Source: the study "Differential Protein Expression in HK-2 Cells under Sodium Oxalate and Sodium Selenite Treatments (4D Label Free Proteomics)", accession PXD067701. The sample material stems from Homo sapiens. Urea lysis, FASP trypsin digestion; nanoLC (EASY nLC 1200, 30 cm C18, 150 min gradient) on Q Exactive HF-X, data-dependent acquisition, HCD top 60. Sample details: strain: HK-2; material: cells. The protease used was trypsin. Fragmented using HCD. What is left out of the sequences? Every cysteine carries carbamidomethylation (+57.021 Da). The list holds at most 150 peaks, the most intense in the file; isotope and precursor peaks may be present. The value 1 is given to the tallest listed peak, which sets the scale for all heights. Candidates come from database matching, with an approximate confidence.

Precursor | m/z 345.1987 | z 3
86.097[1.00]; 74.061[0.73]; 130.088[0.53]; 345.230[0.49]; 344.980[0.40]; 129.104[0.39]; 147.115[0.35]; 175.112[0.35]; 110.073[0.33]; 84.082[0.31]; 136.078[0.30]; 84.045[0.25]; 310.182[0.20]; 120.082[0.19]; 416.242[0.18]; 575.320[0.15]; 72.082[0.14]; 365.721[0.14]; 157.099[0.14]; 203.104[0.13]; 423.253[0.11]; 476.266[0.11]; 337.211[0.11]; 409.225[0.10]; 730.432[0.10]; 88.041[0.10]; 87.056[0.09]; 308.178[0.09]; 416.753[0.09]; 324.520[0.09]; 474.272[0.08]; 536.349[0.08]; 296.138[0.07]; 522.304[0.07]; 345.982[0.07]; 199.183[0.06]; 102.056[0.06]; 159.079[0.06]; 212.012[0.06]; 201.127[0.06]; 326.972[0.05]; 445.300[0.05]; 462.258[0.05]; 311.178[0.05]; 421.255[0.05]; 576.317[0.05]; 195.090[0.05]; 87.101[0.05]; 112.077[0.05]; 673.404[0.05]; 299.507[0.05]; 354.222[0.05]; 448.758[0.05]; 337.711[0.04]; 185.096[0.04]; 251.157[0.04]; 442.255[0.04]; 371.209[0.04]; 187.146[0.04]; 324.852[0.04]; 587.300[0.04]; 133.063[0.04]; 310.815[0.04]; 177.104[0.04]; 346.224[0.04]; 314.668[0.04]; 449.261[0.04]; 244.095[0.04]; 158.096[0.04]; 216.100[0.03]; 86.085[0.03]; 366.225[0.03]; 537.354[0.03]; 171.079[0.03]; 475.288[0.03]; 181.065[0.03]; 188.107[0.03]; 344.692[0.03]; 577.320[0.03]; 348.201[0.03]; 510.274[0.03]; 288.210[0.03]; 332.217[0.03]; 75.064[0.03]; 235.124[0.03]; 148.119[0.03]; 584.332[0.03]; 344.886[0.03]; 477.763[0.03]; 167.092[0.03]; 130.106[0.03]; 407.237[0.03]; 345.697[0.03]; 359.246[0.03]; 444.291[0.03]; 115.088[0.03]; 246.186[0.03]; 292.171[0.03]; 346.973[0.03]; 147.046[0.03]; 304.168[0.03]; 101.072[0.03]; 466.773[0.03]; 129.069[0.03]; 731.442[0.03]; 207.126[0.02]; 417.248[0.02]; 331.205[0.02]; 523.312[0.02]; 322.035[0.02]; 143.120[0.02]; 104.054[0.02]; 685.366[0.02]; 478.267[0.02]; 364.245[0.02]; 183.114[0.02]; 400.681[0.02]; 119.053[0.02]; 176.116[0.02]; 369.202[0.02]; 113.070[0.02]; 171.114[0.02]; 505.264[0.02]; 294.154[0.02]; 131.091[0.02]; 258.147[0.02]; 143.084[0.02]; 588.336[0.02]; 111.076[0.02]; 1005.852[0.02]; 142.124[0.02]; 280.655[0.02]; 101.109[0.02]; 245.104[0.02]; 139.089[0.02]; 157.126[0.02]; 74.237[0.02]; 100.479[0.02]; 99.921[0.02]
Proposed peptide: TTTGHLIYK, probability 99%
Calculated mass: 1032.5604 Da
Error: +13.4 ppm
Explained intensity: 54%
Bond coverage: 8 of 8
Observed mass: 1032.574 Da
Labelled peaks:
| m/z | ion |
|---|---|
| 74.061 | y_1 2+ |
| 84.082 | immonium K-NH3 |
| 86.097 | immonium L/I |
| 87.101 | immonium L/I isotope |
| 101.109 | immonium K |
| 110.073 | immonium H |
| 111.076 | immonium H isotope |
| 129.104 | y_1-H2O |
| 130.088 | y_1-NH3 |
| 130.106 | y_1-H2O isotope |
| 131.091 | y_1-NH3 isotope |
| 136.078 | immonium Y |
| 147.115 | y_1 |
| 148.119 | y_1 isotope |
| 159.079 | internal TG |
| 175.112 | a_2 |
| 176.116 | a_2 isotope |
| 185.096 | b_2-H2O |
| 195.090 | internal GH |
| 203.104 | b_2 |
| 292.171 | y_2-H2O |
| 296.138 | internal TGH |
| 310.182 | y_2 |
| 337.211 | y_5 2+ |
| 337.711 | y_5 2+ isotope |
| 365.721 | y_6 2+ |
| 366.225 | y_6 2+ isotope |
| 407.237 | y_7-H2O 2+ |
| 409.225 | internal TGHL |
| 416.242 | y_7 2+ |
| 423.253 | y_3 |
| 466.773 | y_8 2+ |
| 536.349 | y_4 |
| 537.354 | y_4 isotope |
| 673.404 | y_5 |
| 730.432 | y_6 |
| 731.442 | y_6 isotope |